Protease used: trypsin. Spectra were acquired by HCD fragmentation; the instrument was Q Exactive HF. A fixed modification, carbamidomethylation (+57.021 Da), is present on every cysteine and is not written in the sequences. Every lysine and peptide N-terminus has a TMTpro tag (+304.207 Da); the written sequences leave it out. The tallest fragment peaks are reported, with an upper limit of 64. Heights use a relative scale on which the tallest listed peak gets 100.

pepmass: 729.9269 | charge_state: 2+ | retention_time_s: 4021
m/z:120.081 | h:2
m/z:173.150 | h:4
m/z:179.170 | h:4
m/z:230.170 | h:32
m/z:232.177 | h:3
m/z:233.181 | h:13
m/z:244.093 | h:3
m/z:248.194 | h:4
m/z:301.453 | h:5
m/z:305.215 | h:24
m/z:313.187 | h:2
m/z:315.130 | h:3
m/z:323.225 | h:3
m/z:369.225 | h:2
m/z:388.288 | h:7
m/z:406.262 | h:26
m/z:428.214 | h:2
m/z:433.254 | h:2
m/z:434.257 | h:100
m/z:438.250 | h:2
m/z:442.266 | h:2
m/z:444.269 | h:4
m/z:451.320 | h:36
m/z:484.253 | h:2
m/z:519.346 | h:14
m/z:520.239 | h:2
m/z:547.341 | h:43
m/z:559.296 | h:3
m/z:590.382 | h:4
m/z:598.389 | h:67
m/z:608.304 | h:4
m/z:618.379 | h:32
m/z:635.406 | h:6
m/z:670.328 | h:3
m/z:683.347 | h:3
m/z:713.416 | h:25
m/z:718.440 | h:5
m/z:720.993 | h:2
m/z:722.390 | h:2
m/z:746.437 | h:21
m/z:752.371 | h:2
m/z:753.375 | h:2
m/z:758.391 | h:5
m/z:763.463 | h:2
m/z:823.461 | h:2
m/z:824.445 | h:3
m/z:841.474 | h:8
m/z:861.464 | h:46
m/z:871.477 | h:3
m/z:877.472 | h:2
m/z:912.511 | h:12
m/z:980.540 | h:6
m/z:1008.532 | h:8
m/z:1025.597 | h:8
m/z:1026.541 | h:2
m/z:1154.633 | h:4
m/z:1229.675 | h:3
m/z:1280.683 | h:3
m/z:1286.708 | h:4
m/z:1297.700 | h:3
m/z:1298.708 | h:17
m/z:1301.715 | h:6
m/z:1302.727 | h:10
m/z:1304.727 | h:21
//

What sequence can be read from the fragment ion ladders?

At charge 2+, a precursor m/z of 729.9269 gives a neutral mass of 1457.839 Da.

y ions in order from the C-terminus, measured from water plus a proton (19.018):
y1 451.320: +432.302 = K(+304.21)
y2 598.389: +147.069 = F
y3 713.416: +115.027 = D
y4 841.474: +128.058 = Q
y5 912.511: +71.037 = A
y6 1025.597: +113.086 = L/I
Delta mass, final y ion to intact peptide (MH+): 433.25 = E with the terminal +304.21

Starting from a proton (1.007), the b series reads from the N-terminus:
b1 434.257: +433.250 = E with the terminal +304.21
b2 547.341: +113.084 = L/I
b3 618.379: +71.038 = A
b4 746.437: +128.058 = Q
b5 861.464: +115.027 = D
b6 1008.532: +147.068 = F
Last b ion to whole peptide (MH+, less water): 432.30 = K(+304.21)

Spectrum assigned to EIAQDFK (calc. 1457.838 Da). The masses do not tell L from I, so that choice is not read from the ladders.

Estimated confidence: 0.99
Peak annotations: 451.320: y1 | 598.389: y2 | 713.416: y3 | 841.474: y4 | 912.511: y5 | 1025.597: y6 | 434.257: b1 | 547.341: b2 | 618.379: b3 | 746.437: b4 | 861.464: b5 | 1008.532: b6 | 823.461: y4-18 | 824.445: y4-17 | 406.262: a1 | 519.346: a2 | 590.382: a3 | 718.440: a4 | 980.540: a6 | 244.093: internal QD | 313.187: internal IAQ | 315.130: internal AQD | 428.214: internal IAQD | 120.081: imm. F | 305.215: tag ion